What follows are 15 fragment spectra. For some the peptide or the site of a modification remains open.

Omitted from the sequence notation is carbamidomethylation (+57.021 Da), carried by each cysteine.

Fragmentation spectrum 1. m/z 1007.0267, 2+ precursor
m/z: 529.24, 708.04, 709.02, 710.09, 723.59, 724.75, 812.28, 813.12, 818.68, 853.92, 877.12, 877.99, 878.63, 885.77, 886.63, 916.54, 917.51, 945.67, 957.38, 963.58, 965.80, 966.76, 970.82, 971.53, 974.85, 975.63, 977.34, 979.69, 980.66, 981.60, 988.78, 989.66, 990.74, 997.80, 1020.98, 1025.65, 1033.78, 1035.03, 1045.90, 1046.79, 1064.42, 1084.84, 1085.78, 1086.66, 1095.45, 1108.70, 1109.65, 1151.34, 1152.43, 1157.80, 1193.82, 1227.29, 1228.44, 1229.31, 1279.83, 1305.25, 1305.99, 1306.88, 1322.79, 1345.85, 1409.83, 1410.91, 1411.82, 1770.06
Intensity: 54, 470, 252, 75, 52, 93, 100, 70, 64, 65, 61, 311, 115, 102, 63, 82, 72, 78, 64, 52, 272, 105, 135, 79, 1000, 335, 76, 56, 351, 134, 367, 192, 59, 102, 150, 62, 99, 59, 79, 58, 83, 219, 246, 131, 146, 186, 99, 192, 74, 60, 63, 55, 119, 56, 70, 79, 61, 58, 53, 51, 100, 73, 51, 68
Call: ELFGGVSTLKPLESYM[Oxidation]PK as its M+1 isotope
Estimated confidence: low, 60%
Observed mass: 2012.039 Da (M+1 peak)
Peak labels:
  812.28 y15++
  885.77 y16++
  963.58 y8-NH3
  980.66 y8
  981.60 y8 13C
  997.80 p-H2O++
  1108.70 y9
  1109.65 y9 13C
  1322.79 y11
  1409.83 y12
  1410.91 y12 13C
  1770.06 y16

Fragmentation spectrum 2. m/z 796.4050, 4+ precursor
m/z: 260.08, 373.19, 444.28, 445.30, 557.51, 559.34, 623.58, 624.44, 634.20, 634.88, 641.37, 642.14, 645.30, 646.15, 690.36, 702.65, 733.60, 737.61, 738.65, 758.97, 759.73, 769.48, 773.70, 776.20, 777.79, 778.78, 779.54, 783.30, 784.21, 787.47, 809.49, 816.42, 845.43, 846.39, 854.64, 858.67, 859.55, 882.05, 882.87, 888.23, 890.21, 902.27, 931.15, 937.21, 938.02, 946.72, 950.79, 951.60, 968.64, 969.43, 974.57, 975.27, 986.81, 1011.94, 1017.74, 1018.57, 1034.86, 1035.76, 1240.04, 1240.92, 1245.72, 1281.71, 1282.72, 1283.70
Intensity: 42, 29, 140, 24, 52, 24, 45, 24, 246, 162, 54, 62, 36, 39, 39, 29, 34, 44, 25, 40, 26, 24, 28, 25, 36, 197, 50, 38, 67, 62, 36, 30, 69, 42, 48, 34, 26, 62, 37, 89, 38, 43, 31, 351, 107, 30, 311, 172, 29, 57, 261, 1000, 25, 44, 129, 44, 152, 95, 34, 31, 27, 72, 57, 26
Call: MQLFQAQHEPAPSLEALFSFVHLDPATR as its M+2 isotope
Estimated confidence: high, 98%
Observed mass: 3181.591 Da (M+2 peak)
Peak labels:
  260.08 b2
  373.19 b3
  444.28 y4
  445.30 y4 13C
  559.34 y5
  634.20 y17+++
  778.78 y21+++
  809.49 y7
  854.64 b15++
  858.67 y15++
  888.23 y24+++
  902.27 y16++
  937.21 y25+++
  946.72 b17++
  950.79 y17++
  974.57 y26+++
  1034.86 y19++
  1281.71 b11
  1282.72 b11 13C

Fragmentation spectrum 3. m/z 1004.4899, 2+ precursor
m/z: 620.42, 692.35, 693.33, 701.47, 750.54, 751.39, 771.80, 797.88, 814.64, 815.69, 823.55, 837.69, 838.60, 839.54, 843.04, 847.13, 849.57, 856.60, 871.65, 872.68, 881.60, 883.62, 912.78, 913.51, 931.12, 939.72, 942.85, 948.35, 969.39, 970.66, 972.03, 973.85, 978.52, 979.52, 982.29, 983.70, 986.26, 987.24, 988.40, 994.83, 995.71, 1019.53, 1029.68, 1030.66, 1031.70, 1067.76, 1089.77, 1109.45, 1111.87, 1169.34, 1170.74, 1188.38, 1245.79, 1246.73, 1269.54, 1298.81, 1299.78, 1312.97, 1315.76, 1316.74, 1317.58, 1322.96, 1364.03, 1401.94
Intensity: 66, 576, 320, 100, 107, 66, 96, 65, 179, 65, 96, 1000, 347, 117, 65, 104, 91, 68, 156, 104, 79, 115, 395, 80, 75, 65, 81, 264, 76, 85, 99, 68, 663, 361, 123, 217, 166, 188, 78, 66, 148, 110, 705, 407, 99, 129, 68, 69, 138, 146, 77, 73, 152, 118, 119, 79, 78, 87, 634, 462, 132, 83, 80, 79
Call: ARWYDNGDSAPVTASLQR as its M+1 isotope
Estimated confidence: low, 45%
Observed mass: 2006.965 Da (M+1 peak)
Peak labels:
  692.35 b5
  693.33 b5 13C
  871.65 y8
  872.68 y8 13C
  881.60 y16-H2O++
  978.52 b8
  979.52 b8 13C
  1029.68 y10
  1030.66 y10 13C
  1298.81 y13-NH3
  1299.78 y13-NH3 13C
  1315.76 y13
  1316.74 y13 13C

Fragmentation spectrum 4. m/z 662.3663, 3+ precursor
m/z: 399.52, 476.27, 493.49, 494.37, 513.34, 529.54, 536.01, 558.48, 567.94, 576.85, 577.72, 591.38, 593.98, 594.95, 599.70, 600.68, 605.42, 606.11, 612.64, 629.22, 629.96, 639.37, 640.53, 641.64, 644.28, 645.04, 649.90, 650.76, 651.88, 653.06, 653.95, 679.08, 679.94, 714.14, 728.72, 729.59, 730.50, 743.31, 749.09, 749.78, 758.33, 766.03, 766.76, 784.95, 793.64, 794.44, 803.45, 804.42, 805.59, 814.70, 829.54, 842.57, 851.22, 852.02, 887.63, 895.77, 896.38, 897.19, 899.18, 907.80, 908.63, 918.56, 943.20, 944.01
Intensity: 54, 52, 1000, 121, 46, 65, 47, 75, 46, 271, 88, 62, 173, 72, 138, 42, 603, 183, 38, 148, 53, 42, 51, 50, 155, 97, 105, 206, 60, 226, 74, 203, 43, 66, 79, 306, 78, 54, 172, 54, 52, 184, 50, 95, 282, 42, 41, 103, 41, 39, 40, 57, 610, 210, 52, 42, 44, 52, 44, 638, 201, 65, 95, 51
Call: VAIDQTGIATTDRLKPER as its M+1 isotope
Estimated confidence: high, 99%
Observed mass: 1984.077 Da (M+1 peak)
Peak labels:
  558.48 y9++
  593.98 y10++ or b12++
  605.42 y16+++
  629.22 y17+++
  650.76 y11++
  679.08 y12++
  729.59 y13++
  793.64 y14++
  851.22 y15++
  907.80 y16++
  943.20 y17++

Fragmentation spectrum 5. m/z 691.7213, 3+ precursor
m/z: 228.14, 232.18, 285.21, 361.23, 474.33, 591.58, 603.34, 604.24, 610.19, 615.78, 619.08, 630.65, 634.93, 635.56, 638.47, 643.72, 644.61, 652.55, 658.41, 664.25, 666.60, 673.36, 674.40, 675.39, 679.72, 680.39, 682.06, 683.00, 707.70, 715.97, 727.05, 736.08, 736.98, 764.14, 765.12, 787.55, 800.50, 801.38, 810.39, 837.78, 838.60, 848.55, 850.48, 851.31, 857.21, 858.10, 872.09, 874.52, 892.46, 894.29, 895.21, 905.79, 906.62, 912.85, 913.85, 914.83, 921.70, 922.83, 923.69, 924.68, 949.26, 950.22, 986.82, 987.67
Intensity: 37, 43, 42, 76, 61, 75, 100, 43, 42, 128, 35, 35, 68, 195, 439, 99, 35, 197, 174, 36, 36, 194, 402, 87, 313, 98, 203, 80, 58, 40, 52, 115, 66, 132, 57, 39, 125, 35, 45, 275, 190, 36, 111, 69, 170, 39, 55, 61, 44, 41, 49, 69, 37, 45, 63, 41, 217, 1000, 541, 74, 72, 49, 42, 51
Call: VQGLFIQVWKPESLRDR as its M+2 isotope
Estimated confidence: high, 98%
Observed mass: 2072.142 Da (M+2 peak)
Peak labels:
  228.14 b2
  285.21 b3
  615.78 y15+++
  643.72 y10++
  658.41 b6
  764.14 y12++
  837.78 y13++
  922.83 y15++
  949.26 b16++

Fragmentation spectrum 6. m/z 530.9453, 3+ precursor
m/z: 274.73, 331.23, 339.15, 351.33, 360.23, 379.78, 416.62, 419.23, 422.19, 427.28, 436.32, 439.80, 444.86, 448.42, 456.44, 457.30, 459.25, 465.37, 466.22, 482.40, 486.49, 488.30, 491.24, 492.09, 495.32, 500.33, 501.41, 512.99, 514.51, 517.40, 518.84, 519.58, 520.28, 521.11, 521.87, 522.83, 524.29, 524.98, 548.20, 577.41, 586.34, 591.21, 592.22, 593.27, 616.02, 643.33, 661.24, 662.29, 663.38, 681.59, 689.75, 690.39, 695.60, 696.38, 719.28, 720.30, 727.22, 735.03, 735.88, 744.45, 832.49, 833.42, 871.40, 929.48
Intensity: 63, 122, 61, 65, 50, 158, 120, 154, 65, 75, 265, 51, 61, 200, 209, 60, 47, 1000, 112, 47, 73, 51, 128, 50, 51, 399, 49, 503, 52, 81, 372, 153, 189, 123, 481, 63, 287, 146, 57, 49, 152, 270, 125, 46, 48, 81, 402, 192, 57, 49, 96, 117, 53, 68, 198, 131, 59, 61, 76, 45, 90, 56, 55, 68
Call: HTGHDLPLQATPFR as its M+1 isotope
Estimated confidence: high, 99%
Observed mass: 1589.814 Da (M+1 peak)
Peak labels:
  331.23 b6++
  379.78 b7++
  416.62 y7++
  419.23 y3
  436.32 b8++
  465.37 y8++
  491.24 b9-H2O++
  500.33 b9++
  512.99 y9-H2O++
  520.28 y4
  521.87 y9++
  548.20 b5
  586.34 b11++
  591.21 y5
  592.22 y5 13C
  643.33 b6-H2O
  661.24 b6
  662.29 b6 13C
  719.28 y6
  832.49 y7
  833.42 y7 13C
  871.40 b8
  929.48 y8

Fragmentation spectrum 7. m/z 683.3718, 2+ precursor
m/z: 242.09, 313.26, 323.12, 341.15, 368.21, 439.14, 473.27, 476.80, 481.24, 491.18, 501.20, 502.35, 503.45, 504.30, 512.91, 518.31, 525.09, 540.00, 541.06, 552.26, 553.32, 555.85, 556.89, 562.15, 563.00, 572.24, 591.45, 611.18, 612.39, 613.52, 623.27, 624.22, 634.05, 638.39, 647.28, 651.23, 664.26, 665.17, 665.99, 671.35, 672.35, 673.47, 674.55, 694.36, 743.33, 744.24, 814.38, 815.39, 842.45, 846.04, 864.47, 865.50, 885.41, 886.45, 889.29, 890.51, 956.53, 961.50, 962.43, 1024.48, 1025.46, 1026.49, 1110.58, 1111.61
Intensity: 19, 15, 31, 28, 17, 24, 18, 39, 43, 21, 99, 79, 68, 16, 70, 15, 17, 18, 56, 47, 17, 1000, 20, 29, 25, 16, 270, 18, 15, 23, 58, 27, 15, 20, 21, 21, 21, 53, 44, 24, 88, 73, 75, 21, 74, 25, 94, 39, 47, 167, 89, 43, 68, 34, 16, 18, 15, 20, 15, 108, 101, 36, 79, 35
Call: IAAPGAAAAPAVEEK
Estimated confidence: high, 99%
Mass error: -0.7 ppm
Observed mass: 1364.729 Da
Peak labels:
  481.24 b6
  552.26 b7
  553.32 b7 13C
  555.85 y12++
  591.45 y13++
  623.27 b8
  624.22 b8 13C
  672.35 y6
  694.36 b9
  743.33 y7
  744.24 y7 13C
  814.38 y8
  815.39 y8 13C
  885.41 y9
  886.45 y9 13C
  961.50 b12
  962.43 b12 13C
  1110.58 y12
  1111.61 y12 13C

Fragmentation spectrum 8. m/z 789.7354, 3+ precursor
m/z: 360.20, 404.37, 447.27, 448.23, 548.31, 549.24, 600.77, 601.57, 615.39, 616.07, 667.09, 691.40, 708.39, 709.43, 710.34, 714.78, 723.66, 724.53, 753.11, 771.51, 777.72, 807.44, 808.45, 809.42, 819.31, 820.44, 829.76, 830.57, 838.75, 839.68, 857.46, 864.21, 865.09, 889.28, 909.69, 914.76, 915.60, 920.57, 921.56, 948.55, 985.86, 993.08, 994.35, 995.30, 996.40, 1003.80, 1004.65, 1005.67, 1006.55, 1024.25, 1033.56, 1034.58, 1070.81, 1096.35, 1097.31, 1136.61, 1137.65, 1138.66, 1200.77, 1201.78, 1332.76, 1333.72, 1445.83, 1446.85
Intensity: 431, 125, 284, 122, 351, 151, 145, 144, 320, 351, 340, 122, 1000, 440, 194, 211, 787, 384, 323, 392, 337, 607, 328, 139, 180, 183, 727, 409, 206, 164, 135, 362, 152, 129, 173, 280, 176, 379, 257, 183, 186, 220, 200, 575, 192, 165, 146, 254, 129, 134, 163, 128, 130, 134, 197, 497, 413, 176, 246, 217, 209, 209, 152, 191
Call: LIEYATQEGMPVIIVCTSGGAR as its M+2 isotope
Estimated confidence: high, 98%
Observed mass: 2366.184 Da (M+2 peak)
Peak labels:
  360.20 y4
  404.37 y8++
  447.27 y5
  548.31 y6
  549.24 y6 13C
  615.39 y12++
  667.09 b12++
  691.40 b6
  708.39 y7
  723.66 b13++
  807.44 y8
  808.45 y8 13C
  829.76 b15++
  909.69 b16++
  920.57 y9
  921.56 y9 13C
  948.55 b8
  1003.80 b18++
  1005.67 y19++ or b9
  1033.56 y10
  1034.58 y10 13C
  1096.35 b21++
  1136.61 b10
  1137.65 b10 13C
  1332.76 b12
  1333.72 b12 13C
  1445.83 b13

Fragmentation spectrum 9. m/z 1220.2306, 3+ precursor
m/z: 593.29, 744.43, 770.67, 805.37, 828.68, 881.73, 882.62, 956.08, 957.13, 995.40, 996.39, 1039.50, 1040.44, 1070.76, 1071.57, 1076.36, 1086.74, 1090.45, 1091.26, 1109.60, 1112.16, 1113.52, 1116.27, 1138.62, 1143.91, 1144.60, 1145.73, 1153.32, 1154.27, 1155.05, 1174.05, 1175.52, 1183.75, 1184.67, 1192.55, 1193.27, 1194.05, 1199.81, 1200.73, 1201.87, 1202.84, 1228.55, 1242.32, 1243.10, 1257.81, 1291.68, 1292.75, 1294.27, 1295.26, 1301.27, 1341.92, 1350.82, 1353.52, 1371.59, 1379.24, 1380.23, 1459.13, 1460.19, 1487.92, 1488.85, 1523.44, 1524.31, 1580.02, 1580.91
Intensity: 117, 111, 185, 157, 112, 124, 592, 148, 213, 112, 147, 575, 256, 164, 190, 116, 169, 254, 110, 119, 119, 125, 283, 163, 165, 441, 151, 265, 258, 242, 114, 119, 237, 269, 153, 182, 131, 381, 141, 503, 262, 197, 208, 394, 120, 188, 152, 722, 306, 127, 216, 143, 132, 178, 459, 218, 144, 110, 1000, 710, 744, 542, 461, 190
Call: TVNGQLAGCGIGDQPNECLWTFTVPHPDSPDFK as its M+1 isotope
Estimated confidence: fairly high, 90%
Observed mass: 3657.670 Da (M+1 peak)
Peak labels:
  593.29 y5
  744.43 y13++
  805.37 y7
  1039.50 y9
  1040.44 y9 13C
  1071.57 b11
  1138.62 y10
  1143.91 y19++
  1153.32 y31+++
  1294.27 y22++
  1301.27 b24-H2O++
  1350.82 y23++
  1371.59 b14
  1379.24 y24++
  1459.13 y25++
  1487.92 y26++ or y13
  1523.44 y27++
  1580.02 y28++

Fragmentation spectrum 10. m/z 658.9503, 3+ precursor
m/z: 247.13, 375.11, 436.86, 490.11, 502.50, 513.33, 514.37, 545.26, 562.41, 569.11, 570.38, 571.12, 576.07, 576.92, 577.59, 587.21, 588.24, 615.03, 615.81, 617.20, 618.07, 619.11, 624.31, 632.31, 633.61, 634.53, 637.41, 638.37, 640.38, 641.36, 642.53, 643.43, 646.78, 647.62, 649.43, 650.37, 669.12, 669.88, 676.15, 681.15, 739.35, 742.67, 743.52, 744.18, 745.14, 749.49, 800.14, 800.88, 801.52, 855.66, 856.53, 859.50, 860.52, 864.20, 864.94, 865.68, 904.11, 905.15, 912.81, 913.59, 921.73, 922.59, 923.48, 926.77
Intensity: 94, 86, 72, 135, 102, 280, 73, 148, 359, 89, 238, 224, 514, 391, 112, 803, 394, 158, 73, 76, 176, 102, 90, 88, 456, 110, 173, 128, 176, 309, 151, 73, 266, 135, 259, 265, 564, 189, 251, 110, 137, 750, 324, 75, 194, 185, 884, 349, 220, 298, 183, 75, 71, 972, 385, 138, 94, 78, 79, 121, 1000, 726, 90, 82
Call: MDQDFADFMACKPGSPR as its M+2 isotope
Estimated confidence: high, 99%
Observed mass: 1973.829 Da (M+2 peak)
Peak labels:
  247.13 b2
  375.11 b3
  436.86 y8++
  490.11 b4
  502.50 y9++
  513.33 y5
  514.37 y5 13C
  576.07 y10++
  587.21 b10++
  624.31 y6-NH3 or y11-H2O++
  633.61 y11++
  637.41 b5
  641.36 y6
  642.53 y6 13C
  669.12 y12++
  742.67 y13++
  800.14 y14++
  801.52 y7
  864.20 y15++
  921.73 y16++

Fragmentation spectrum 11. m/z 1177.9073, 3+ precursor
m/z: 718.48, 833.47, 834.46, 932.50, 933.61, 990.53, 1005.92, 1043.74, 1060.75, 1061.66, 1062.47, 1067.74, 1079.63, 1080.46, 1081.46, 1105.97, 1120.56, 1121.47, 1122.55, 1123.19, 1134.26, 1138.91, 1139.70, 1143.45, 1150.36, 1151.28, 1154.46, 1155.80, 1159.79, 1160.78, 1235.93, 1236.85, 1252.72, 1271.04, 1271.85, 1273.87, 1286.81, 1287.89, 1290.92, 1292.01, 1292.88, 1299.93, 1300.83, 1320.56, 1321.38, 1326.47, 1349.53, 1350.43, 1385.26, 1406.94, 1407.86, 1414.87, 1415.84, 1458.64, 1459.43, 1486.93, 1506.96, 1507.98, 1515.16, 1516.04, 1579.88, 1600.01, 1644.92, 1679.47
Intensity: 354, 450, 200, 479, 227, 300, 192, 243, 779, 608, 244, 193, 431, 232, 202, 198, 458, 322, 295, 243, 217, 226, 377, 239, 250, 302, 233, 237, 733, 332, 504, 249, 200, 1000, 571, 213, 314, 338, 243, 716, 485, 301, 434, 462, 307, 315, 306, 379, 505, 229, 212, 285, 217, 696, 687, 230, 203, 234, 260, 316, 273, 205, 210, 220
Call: DKEEIFEVGDEGMSLHDLAQ[Deamidated]LLQVDESDIVR as its M+1 isotope
Estimated confidence: low, 60%
Other contenders: DKEEIFEVGDEGMSLHDLAQLLQ[Deamidated]VDESDIVR as its M+1 isotope (very low, 30%)
Observed mass: 3530.700 Da (M+1 peak)
Peak labels, assuming the first:
  718.48 y6
  833.47 y7
  834.46 y7 13C
  932.50 y8
  933.61 y8 13C
  990.53 b8
  1060.75 y9
  1061.66 y9 13C
  1120.56 y20++
  1123.19 b20++
  1139.70 y30+++
  1271.04 y23++
  1286.81 y11
  1320.56 y24++
  1385.26 y25++
  1458.64 y26++
  1486.93 y13
  1515.16 b27++ or y27++
  1579.88 y28++
  1600.01 y14

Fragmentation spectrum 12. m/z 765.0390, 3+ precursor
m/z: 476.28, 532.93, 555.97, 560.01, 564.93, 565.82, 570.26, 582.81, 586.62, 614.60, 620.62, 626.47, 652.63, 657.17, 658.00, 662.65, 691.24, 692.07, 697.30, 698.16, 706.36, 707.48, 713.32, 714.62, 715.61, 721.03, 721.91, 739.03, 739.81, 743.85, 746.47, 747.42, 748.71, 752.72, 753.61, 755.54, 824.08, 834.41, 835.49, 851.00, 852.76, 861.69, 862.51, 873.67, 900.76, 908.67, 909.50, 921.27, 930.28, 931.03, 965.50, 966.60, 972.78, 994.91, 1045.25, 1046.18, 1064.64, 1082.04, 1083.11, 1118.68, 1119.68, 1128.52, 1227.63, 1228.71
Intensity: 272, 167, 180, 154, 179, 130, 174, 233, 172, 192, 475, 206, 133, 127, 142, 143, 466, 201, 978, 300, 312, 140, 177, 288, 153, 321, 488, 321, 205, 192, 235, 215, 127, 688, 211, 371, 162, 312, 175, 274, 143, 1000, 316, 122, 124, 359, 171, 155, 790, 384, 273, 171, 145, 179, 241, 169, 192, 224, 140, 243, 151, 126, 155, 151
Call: MATEHGEITSAVVMKDDKGGSK as its M+2 isotope
Estimated confidence: high, 99%
Observed mass: 2292.095 Da (M+2 peak)
Peak labels:
  476.28 y5
  532.93 y10++
  555.97 b11-H2O++ or y16+++
  564.93 b11++
  570.26 b5
  614.60 b12++ or y18-H2O+++
  620.62 y18+++
  697.30 y20+++
  706.36 y7
  707.48 y7 13C
  721.03 y21+++
  834.41 y8
  835.49 y8 13C
  851.00 b16++
  861.69 y17++
  908.67 b17++
  930.28 y18++
  965.50 y9
  966.60 y9 13C
  972.78 b18++
  1045.25 y20++
  1064.64 y10
  1128.52 b11
  1227.63 b12
  1228.71 b12 13C

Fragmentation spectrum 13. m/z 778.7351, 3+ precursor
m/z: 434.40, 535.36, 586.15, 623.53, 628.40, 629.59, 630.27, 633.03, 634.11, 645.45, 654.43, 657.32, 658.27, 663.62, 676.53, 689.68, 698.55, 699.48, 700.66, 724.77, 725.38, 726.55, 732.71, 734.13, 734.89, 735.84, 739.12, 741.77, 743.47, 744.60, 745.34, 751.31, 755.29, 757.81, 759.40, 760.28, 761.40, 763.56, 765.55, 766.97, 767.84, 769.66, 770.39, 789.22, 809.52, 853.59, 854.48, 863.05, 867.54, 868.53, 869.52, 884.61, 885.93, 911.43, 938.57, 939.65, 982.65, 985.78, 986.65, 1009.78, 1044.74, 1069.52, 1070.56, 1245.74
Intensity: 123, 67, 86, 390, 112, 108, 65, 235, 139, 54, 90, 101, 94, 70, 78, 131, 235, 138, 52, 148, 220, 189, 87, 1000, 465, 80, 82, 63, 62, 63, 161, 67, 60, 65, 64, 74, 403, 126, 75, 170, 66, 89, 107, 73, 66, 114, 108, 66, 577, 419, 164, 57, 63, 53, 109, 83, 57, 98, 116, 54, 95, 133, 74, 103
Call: GGSAGRPAAEGASPTGAAPAAPEGVVK as its M+1 isotope
Estimated confidence: high, 99%
Observed mass: 2333.183 Da (M+1 peak)
Peak labels:
  434.40 y9++
  535.36 b13++
  628.40 y6
  633.03 y14++
  676.53 y15++
  698.55 b17++
  699.48 y7
  700.66 y7 13C
  725.38 b9
  734.13 b18++
  770.39 y8
  853.59 b21++
  867.54 y9
  911.43 b11
  938.57 y10
  939.65 y10 13C
  982.65 b12
  1044.74 b25++
  1069.52 b13
  1070.56 b13 13C

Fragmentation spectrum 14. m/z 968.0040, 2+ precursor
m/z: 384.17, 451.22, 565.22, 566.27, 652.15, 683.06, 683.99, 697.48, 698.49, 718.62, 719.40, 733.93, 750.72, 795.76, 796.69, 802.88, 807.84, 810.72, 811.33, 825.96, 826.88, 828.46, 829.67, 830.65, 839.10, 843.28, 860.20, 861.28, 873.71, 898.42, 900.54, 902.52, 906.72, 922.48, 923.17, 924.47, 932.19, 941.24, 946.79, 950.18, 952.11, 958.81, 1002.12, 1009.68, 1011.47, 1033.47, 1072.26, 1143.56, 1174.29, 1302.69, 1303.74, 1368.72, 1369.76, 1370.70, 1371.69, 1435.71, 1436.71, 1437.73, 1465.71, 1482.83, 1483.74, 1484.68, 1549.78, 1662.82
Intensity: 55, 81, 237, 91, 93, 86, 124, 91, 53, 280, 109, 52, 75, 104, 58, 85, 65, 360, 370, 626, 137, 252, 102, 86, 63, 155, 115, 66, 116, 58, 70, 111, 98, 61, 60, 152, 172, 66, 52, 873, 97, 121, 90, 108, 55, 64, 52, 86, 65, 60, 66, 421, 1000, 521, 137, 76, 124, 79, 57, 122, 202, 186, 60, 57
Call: TLVHNPEN[Deamidated]MAEAQLLPR as its M+1 isotope
Estimated confidence: low, 50%
Other contenders: TLVHNPENMAEAQ[Deamidated]LLPR as its M+1 isotope (very low, 15%); TLVHNPENMAEAQLLPR as its M+2 isotope (very low, 10%)
A deamidated peptide is hard to tell from a heavier isotope of the unmodified one.
Observed mass: 1933.993 Da (M+1 peak)
Peak labels, assuming the first:
  451.22 b4
  565.22 b5
  566.27 b5 13C
  697.48 y6
  698.49 y6 13C
  811.33 y14++
  958.81 p-H2O++
  1143.56 y10
  1369.76 y12
  1370.70 y12 13C
  1436.71 b13
  1437.73 b13 13C
  1465.71 y13-H2O
  1483.74 y13
  1484.68 y13 13C
  1549.78 b14
  1662.82 b15

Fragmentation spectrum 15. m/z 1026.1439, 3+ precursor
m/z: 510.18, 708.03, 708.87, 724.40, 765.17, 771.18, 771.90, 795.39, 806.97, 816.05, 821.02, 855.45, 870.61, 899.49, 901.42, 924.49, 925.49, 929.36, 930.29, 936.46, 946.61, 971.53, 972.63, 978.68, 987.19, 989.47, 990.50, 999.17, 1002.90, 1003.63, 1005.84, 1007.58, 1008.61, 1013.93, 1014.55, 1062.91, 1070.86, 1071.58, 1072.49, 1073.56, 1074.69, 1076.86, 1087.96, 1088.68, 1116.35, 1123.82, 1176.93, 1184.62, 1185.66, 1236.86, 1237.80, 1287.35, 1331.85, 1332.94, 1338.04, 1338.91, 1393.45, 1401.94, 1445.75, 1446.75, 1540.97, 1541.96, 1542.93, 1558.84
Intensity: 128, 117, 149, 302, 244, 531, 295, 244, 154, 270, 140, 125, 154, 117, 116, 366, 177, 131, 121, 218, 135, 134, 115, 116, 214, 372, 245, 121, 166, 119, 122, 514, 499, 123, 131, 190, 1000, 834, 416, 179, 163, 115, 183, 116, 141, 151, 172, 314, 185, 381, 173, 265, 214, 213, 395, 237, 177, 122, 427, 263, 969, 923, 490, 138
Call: CLQTTGCDPNKNKINFLFEAGEMTMR as its M+1 isotope
Estimated confidence: fairly high, 85%
Other contenders: CLQTTGCDPNKN[Deamidated]KINFLFEAGEMTMR (very low, 5%)
A deamidated peptide is hard to tell from a heavier isotope of the unmodified one.
Observed mass: 3075.410 Da (M+1 peak)
Peak labels, assuming the first:
  724.40 y6
  795.39 y7
  806.97 b14-H2O++
  816.05 b14++
  924.49 y8
  925.49 y8 13C
  936.46 b8
  946.61 b16++
  1070.86 y18++
  1071.58 y9
  1072.49 y9 13C
  1076.86 b18++
  1176.93 b20++
  1184.62 y10
  1185.66 y10 13C
  1236.86 y21++
  1287.35 y22++
  1338.04 y23++
  1401.94 y24++
  1445.75 y12
  1446.75 y12 13C
  1558.84 y13

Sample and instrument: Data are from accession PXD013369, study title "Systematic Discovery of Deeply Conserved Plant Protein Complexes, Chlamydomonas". The analysed material came from Chlamydomonas reinhardtii. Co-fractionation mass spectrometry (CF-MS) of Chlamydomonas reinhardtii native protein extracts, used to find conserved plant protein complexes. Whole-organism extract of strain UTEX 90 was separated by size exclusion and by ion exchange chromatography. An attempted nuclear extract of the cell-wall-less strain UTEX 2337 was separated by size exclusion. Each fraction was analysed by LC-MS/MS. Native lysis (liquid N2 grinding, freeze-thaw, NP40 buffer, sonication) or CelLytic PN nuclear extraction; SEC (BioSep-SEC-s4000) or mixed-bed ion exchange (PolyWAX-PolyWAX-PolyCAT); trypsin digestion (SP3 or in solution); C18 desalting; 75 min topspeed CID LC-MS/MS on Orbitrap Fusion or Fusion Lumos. Digestion enzyme: trypsin. MS2 resolution: low (0.5 m/z tolerance).